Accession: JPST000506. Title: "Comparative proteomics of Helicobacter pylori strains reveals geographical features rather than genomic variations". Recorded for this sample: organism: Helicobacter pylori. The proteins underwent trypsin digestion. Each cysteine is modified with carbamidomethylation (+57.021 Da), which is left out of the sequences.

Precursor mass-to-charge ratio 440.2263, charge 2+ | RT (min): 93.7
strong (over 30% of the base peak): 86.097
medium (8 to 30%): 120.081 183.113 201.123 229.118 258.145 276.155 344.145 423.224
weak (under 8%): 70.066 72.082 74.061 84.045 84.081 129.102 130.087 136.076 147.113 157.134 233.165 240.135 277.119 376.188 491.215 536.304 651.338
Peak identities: 147.11 (y1); 276.16 (y2); 423.22 (y3); 536.30 (y4); 651.34 (y5); 229.12 (b2); 344.15 (b3); 129.10 (y1-H2O); 130.09 (y1-NH3); 258.15 (y2-H2O); 201.12 (a2); 277.12 (int FE); 376.19 (int DLF); 491.22 (int DDLF); 84.05 (imm(E-H2O)); 84.08 (imm(K-NH3)); 86.10 (imm(L/I)); 120.08 (imm(F))
Proposed sequence: LDDLFEK
Conf.: high
Competing matches: none
Chemical formula: C40H62N8O14 | Calculated monoisotopic mass: 878.4385 Da | Precursor error: -0.6 ppm | Bond coverage: 5 of 6 | Observed mass: 878.438 Da | Order not shown by the fragments: L1-D2